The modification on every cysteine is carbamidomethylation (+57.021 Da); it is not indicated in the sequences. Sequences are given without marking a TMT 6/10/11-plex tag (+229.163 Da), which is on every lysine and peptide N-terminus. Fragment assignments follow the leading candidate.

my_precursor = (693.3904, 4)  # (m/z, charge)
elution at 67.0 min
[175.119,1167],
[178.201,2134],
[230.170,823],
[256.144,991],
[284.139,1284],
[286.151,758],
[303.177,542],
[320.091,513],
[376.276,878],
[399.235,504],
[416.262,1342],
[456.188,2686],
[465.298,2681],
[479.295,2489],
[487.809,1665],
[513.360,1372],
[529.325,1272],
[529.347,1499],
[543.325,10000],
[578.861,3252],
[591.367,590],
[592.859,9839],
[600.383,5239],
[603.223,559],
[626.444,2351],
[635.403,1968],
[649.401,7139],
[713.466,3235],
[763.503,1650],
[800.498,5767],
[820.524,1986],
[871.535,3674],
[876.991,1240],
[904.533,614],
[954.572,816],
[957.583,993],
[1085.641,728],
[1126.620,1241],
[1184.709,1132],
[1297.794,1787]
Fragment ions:
m/z 175.119: y1
m/z 230.170: intact tag
m/z 256.144: int. PW-CO
m/z 284.139: int. PW
m/z 286.151: y2-NH3
m/z 303.177: y2
m/z 320.091: int. GDM[+15.9949]
m/z 399.235: y3-NH3
m/z 416.262: y3
m/z 456.188: int. PWGD
m/z 479.295: b7++
m/z 513.360: b3
m/z 529.347: y4
m/z 543.325: b8++
m/z 592.859: b9++
m/z 600.383: y5
m/z 603.223: int. PWGDM[+15.9949]
m/z 626.444: b4
m/z 649.401: b10++
m/z 713.466: y6
m/z 763.503: b5
m/z 800.498: y7
m/z 820.524: b6
m/z 871.535: y8
m/z 876.991: b14++
m/z 954.572: y9-CH4SO
m/z 957.583: b7
m/z 1085.641: b8
m/z 1126.620: y11-CH4SO
m/z 1184.709: b9
m/z 1297.794: b10
Call: IGLIHGHQVIPWGDM[+15.9949]ASLALLQR (0.99)
Theoretical neutral mass: 2769.5315 Da
Mass error: +0.4 ppm
Cleavages seen: 17 of 22
Source protein: Vacuolar protein sorting-associated protein 29 (Vps29, Q9QZ88)
Observed mass: 2769.532 Da
Residues whose order the peaks leave open: I1-L3, P11-D14

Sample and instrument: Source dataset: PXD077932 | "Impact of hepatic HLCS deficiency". Organism of origin: Mus musculus. The sample: run type: fraction series; material: liver; genotype: Hlcs floxed; time: 24 h fasted; tmt mix: eGFP-injected control and iCre-injected Hlcs liver knockout; fraction: 12. Cleaved with trypsin. The spectra come from Orbitrap Fusion Lumos, and fragmentation was by HCD.